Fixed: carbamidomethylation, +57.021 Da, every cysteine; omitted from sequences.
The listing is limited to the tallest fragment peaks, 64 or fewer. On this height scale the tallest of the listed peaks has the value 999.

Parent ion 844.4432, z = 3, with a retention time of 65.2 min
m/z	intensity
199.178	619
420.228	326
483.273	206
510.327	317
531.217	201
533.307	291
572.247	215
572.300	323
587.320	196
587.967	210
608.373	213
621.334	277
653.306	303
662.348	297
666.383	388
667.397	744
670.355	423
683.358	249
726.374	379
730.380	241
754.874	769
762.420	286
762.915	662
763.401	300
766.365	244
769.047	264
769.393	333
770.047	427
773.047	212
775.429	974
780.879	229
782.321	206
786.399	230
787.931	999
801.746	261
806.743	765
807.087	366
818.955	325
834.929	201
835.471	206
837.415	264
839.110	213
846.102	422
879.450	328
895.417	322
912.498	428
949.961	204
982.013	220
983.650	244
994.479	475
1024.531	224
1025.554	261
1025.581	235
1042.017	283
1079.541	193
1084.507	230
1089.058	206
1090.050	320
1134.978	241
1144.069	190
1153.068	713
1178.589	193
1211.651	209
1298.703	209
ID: IIEESGEHIIAGAGELHLEICLK
Est. probability: 98%
Runners-up: none
Mods: only the fixed ones
Calculated mass: 2530.3101 Da
Explained intensity: 29%
Bond coverage: 12 of 22
Source protein: Elongation factor 2 (EEF2, P13639)
Residues: 537-559
Neutral mass: 2530.308 Da
Specificity: one end was not made by the enzyme
Identified fragments: 420.23 = y3+, 533.31 = y4+, 662.35 = y5+, 775.43 = y6+, 912.50 = y7+, 1025.58 = y8+, 1211.65 = y10+, 670.36 = y12++, 762.42 = y14++, 818.96 = y15++, 1153.07 = y21++, 572.30 = b5+, 895.42 = b8+, 1079.54 = y20-H2O++, 1144.07 = y21-H2O++, 199.18 = a2+

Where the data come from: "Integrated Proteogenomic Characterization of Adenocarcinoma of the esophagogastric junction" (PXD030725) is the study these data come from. This one is from Homo sapiens. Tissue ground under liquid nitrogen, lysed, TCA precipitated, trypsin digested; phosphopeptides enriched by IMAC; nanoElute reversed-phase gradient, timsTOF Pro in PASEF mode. Recorded for this sample: material: esophagogastric junction tissue. Cleaved with trypsin.